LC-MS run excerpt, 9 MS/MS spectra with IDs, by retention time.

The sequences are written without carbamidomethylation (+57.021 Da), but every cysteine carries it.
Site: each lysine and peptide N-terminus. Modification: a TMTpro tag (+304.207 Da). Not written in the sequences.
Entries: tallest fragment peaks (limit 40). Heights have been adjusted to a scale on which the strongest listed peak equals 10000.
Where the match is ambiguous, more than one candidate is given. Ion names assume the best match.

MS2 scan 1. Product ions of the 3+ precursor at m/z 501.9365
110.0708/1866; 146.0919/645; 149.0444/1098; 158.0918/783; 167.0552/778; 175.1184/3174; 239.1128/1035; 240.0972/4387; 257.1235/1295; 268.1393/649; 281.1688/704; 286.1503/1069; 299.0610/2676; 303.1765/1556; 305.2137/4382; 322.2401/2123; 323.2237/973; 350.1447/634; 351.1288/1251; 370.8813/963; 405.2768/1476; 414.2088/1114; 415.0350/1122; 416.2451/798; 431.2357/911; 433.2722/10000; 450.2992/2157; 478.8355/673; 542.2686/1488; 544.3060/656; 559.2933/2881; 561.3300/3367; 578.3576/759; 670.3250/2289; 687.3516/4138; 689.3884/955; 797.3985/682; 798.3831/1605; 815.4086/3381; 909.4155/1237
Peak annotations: 158.0918 = y1-NH3 | 175.1184 = y1 | 257.1235 = internal QQ | 286.1503 = y2-NH3 | 303.1765 = y2 | 305.2137 = whole tag | 405.2768 = a1 | 414.2088 = y3-NH3 | 431.2357 = y3 | 433.2722 = b1 | 542.2686 = y4-NH3 | 544.3060 = b2-NH3 | 559.2933 = y4 | 561.3300 = b2 | 670.3250 = y5-NH3 | 687.3516 = y5 | 689.3884 = b3 | 798.3831 = y6-NH3 | 815.4086 = y6
Candidate sequences:
* QQQQQQQQR - high, 99%
Intensity explained: 63%
Observed mass: 1502.788 Da

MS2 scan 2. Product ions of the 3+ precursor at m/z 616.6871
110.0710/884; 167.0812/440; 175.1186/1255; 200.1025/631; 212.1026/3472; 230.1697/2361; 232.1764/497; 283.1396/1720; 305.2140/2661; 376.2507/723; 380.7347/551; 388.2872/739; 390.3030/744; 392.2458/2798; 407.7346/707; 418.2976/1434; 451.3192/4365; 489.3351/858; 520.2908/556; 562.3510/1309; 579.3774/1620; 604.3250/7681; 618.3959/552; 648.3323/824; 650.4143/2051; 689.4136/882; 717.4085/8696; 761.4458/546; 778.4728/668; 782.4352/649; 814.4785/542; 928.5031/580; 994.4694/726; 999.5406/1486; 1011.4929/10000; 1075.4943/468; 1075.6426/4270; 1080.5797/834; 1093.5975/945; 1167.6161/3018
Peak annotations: 200.1025 = internal AQ | 212.1026 = internal PN | 283.1396 = internal PNA | 305.2140 = whole tag | 392.2458 = b1 | 451.3192 = y1 | 562.3510 = y2-NH3 | 579.3774 = y2 | 604.3250 = b3 | 650.4143 = y3 | 689.4136 = a4 | 717.4085 = b4 | 761.4458 = y4-NH3 | 778.4728 = y4 | 928.5031 = b6 | 999.5406 = b7
Candidate sequences:
* SPDLPNAAQAQK - high, 99%
Intensity explained: 54%
Observed mass: 1847.039 Da

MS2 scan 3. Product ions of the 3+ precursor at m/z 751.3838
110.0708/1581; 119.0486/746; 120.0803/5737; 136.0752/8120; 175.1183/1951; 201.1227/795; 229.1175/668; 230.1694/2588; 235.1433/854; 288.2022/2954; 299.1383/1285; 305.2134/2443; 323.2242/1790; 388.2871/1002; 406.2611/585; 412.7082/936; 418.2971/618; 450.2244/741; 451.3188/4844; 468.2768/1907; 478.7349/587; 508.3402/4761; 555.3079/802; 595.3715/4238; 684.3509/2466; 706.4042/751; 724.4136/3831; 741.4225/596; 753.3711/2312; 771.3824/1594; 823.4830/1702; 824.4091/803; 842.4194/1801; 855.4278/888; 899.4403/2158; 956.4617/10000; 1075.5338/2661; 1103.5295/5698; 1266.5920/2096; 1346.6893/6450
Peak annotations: 120.0803 = F immonium | 136.0752 = Y immonium | 201.1227 = internal VE-CO | 229.1175 = internal VE | 305.2134 = whole tag | 451.3188 = y1 | 468.2768 = b1 | 508.3402 = y2 | 555.3079 = b2 | 595.3715 = y3 | 684.3509 = b3 | 706.4042 = y4-H2O | 724.4136 = y4 | 753.3711 = b4-H2O | 771.3824 = b4 | 823.4830 = y5 | 824.4091 = b5-H2O | 842.4194 = b5 | 899.4403 = b6 | 956.4617 = b7 | 1075.5338 = a8 | 1103.5295 = b8 | 1266.5920 = b9
Candidate sequences:
* YSESAGGFYYVESGK - high, 99%
Intensity explained: 73%
Observed mass: 2251.130 Da

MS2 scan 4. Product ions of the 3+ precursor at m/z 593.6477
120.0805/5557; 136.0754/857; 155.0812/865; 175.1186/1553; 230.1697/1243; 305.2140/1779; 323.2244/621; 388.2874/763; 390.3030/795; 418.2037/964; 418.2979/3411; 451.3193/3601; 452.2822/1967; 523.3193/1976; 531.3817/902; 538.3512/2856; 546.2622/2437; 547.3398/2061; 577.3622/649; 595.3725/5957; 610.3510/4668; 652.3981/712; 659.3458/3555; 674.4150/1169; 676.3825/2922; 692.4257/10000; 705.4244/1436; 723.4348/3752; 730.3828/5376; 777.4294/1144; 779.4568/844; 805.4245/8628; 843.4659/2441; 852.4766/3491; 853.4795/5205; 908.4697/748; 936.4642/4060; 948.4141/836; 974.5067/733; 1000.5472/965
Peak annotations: 175.1186 = y1 | 305.2140 = whole tag | 390.3030 = a1 | 418.2037 = y3 | 418.2979 = b1 | 546.2622 = y4 | 547.3398 = b2 | 659.3458 = y5 | 676.3825 = b3 | 730.3828 = y6 | 777.4294 = a4 | 805.4245 = b4 | 843.4659 = y7 | 908.4697 = a5 | 936.4642 = b5 | 974.5067 = y8
Candidate sequences:
* IEEEMLALQNER - high, 99%
Intensity explained: 41%
Observed mass: 1777.921 Da
Probable second peptide in the scan: FASLEFSPGSK, 3+, precursor 593.34. Ions: 451.3193 = y1 | 523.3193 = b2 | 538.3512 = y2 | 595.3725 = y3 | 610.3510 = b3 | 692.4257 = y4 | 723.4348 = b4 | 779.4568 = y5 | 852.4766 = b5

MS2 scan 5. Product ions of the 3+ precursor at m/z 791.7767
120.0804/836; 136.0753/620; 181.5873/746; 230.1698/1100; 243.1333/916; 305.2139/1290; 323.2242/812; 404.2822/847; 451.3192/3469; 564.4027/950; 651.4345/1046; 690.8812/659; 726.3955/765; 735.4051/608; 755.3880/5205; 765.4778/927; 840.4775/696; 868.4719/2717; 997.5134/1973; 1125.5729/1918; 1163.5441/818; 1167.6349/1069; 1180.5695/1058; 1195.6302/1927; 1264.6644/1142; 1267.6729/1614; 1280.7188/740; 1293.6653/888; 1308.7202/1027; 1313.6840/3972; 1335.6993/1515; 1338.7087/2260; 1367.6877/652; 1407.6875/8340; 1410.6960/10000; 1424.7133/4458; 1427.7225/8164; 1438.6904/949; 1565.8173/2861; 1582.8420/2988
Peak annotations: 120.0804 = F immonium | 305.2139 = whole tag | 451.3192 = y1 | 564.4027 = y2 | 651.4345 = y3 | 755.3880 = b4 | 765.4778 = y4 | 840.4775 = a5 | 868.4719 = b5 | 997.5134 = b6 | 1125.5729 = b7 | 1367.6877 = b9
Candidate sequences:
* FSSELEQIELQNSIK - high, 99%
Intensity explained: 26%
Observed mass: 2372.308 Da

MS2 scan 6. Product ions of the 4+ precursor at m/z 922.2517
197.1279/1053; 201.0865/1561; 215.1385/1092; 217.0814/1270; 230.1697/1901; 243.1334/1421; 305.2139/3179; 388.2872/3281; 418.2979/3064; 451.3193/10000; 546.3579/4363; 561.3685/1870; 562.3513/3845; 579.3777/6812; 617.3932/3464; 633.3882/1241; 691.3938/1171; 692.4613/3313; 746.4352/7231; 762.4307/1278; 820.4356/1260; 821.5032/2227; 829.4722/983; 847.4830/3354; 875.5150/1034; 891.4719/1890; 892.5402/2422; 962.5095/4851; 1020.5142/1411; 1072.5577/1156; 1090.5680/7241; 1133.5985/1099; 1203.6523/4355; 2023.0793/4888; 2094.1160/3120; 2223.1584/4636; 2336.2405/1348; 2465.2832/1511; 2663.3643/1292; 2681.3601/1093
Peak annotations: 201.0865 = internal AE | 215.1385 = internal LE-CO | 217.0814 = internal TD | 243.1334 = internal LE | 305.2139 = whole tag | 418.2979 = b1 | 451.3193 = y1 | 546.3579 = b2 | 561.3685 = y2-H2O | 562.3513 = y2-NH3 | 579.3777 = y2 | 617.3932 = b3 | 633.3882 = internal EKA | 691.3938 = internal EEK | 692.4613 = y3 | 746.4352 = b4 | 762.4307 = internal EEKA | 820.4356 = internal EEEK | 821.5032 = y4 | 829.4722 = b5-H2O | 847.4830 = b5 | 875.5150 = y5-NH3 | 892.5402 = y5 | 962.5095 = b6 | 1072.5577 = b7-H2O | 1090.5680 = b7 | 1203.6523 = b8 | 2023.0793 = b12 | 2094.1160 = b13 | 2223.1584 = b14 | 2336.2405 = b15 | 2465.2832 = b16 | 2663.3643 = b18-H2O | 2681.3601 = b18
Candidate sequences:
* LQAETDQLEEEKAELESEIAELQK - high, 99%
Intensity explained: 91%
Observed mass: 3684.978 Da

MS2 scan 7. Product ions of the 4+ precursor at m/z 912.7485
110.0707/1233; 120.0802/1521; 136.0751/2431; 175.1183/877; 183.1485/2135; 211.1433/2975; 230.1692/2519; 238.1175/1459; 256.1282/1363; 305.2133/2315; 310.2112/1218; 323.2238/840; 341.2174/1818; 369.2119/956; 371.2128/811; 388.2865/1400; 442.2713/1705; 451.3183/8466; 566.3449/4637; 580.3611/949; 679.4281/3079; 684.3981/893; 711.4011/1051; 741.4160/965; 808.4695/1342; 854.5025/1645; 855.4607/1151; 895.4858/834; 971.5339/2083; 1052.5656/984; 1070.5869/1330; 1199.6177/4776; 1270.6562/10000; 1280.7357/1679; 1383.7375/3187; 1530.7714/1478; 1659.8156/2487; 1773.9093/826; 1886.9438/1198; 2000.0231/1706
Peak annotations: 110.0707 = H immonium | 136.0751 = Y immonium | 183.1485 = internal LP-CO | 211.1433 = internal LP | 238.1175 = internal PTG-H2O | 256.1282 = internal PTG | 305.2133 = whole tag | 310.2112 = internal PIV | 341.2174 = internal LNL | 369.2119 = internal LPTG | 371.2128 = b4++ | 442.2713 = b1 | 451.3183 = y1 | 566.3449 = y2 | 679.4281 = y3 | 684.3981 = b3 | 741.4160 = b4 | 808.4695 = y4 | 854.5025 = b5 | 971.5339 = y5 | 1052.5656 = b7-H2O | 1199.6177 = b8 | 1270.6562 = b9 | 1280.7357 = y8 | 1383.7375 = b10 | 1530.7714 = b11 | 1659.8156 = b12 | 1886.9438 = b14 | 2000.0231 = b15
Candidate sequences:
* HLEGLSEEAIM[+15.9949]ELNLPTGIPIVYELDK - high, 99%
Intensity explained: 84%
Observed mass: 3646.965 Da

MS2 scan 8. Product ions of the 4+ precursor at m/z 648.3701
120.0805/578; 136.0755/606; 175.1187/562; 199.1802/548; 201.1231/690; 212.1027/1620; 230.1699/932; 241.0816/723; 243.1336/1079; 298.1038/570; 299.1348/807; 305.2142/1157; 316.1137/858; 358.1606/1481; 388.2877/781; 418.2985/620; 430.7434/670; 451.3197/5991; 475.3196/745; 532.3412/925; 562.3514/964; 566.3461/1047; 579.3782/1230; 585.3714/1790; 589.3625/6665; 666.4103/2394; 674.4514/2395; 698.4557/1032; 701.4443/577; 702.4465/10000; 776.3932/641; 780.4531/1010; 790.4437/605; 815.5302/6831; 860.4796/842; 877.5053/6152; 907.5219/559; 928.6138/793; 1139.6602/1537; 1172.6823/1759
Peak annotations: 212.1027 = internal PN | 243.1336 = internal LE | 298.1038 = internal EEG-H2O | 299.1348 = internal PNS | 305.2142 = whole tag | 316.1137 = internal EEG | 358.1606 = internal LED | 430.7434 = y5-NH3++ | 451.3197 = y1 | 475.3196 = b2 | 532.3412 = b3 | 562.3514 = y2-NH3 | 579.3782 = y2 | 589.3625 = b4 | 666.4103 = y3 | 674.4514 = a5 | 702.4465 = b5 | 780.4531 = y4 | 815.5302 = b6 | 860.4796 = y5-NH3 | 877.5053 = y5 | 928.6138 = b7 | 1172.6823 = b9
Candidate sequences:
* GLGGILLEDIEEGLPNSQK - high, 99%
Intensity explained: 80%
Observed mass: 2589.451 Da

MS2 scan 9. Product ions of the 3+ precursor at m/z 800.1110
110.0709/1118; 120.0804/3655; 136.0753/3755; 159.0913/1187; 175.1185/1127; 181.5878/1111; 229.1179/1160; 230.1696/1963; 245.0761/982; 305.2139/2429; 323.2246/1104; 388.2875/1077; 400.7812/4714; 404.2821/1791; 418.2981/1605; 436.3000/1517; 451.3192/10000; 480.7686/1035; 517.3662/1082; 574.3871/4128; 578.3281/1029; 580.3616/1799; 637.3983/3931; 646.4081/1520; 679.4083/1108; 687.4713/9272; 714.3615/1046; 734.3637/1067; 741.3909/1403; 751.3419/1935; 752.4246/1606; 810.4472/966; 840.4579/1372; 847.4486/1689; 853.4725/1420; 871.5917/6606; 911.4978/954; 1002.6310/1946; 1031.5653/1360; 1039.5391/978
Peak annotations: 159.0913 = W immonium | 229.1179 = internal ID | 245.0761 = internal DE | 305.2139 = whole tag | 404.2821 = b1 | 451.3192 = y1 | 517.3662 = b2 | 574.3871 = b3 | 637.3983 = y2 | 687.4713 = b4 | 752.4246 = y3 | 853.4725 = y4 | 871.5917 = b6 | 1002.6310 = b7 | 1039.5391 = y6
Candidate sequences:
* VLGILAMIDEGETDWK - high, 99%
Intensity explained: 54%
Observed mass: 2397.311 Da

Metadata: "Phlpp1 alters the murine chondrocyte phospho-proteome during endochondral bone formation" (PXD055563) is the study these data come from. Sampled organism(s): Mus musculus. Sample details: material: chondrocytes; extract: total protein (unenriched); fraction: 03. Protease for the digest: trypsin. The instrument in this experiment was Orbitrap Fusion Lumos.